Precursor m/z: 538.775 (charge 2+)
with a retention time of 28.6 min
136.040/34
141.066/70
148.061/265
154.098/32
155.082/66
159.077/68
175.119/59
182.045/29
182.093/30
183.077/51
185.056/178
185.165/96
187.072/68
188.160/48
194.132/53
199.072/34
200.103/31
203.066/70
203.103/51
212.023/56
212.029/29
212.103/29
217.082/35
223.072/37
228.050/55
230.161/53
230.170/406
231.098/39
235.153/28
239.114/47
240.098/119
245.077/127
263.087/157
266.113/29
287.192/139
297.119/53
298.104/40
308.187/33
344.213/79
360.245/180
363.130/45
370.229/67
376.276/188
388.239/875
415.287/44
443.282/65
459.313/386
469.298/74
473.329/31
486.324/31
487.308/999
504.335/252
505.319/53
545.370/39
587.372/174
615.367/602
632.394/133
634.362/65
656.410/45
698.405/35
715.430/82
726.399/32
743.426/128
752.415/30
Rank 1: [TMT6plex]-GTVQQADE, confident, 99%
Modifications: a TMT 6/10/11-plex tag on the N-terminus
Theoretical neutral mass: 1075.5349 Da
Share of listed intensity explained: 64%
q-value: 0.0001
Precursor neutral mass: 1075.535 Da
Order taken from the database: none
Peak assignments: [(148.061, "y1"), (159.077, "int(AD-CO)"), (187.072, "int(AD)"), (200.103, "int(QA)"), (230.170, "cleaved tag"), (245.077, "y2-H2O"), (263.087, "y2"), (287.192, "b1"), (360.245, "a2"), (370.229, "b2-H2O"), (388.239, "b2"), (459.313, "a3"), (469.298, "b3-H2O"), (487.308, "b3"), (587.372, "a4"), (615.367, "b4"), (715.430, "a5"), (726.399, "b5-NH3"), (743.426, "b5")]

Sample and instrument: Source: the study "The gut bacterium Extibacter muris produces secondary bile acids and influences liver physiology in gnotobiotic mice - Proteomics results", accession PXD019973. Source species: Mus musculus. The sample: material: liver. Digestion of the proteins employed trypsin. Instrument for these spectra: Q Exactive HF.